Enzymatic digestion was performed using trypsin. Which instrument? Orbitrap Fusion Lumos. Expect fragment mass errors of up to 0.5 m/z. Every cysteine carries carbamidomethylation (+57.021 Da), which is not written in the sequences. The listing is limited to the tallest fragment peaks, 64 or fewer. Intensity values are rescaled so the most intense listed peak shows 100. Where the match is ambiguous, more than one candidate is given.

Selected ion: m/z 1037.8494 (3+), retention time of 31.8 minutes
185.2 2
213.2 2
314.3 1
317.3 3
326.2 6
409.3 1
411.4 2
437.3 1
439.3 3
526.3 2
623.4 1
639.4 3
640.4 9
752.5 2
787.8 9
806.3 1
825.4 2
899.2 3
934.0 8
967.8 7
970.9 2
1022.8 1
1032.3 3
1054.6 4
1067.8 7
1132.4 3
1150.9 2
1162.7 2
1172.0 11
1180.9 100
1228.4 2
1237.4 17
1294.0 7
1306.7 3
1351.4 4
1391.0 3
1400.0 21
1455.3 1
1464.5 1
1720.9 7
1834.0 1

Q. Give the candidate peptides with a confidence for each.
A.
1. LAEPDLLPEAEHGEVSRVDLVSDHADAAR: very high

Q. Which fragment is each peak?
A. b2 at 185.2; b3 at 314.3; y3 at 317.3; b4 at 411.4; b5 at 526.3; b6 at 639.4; y6 at 640.4; b7 at 752.5; y22 3+ at 787.8; y17 2+ at 899.2; y18 2+ at 967.8; y10 at 1054.6; y20 2+ at 1067.8; y21 2+ at 1132.4; y22-H2O 2+ or y22-NH3 2+ at 1172.0; y22 2+ at 1180.9; y23 2+ at 1237.4; y24 2+ at 1294.0; y25 2+ at 1351.4; y26-H2O 2+ at 1391.0; y26 2+ at 1400.0

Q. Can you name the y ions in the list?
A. y3, y6, y10, y17, y18, y20, y21, y22, y23, y24, y25 and y26.

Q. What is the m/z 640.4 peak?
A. At m/z 640.4 the ion is y6, which denotes the last 6 residues (HADAAR), charge 1+.

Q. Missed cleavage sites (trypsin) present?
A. 1 altogether: after R17.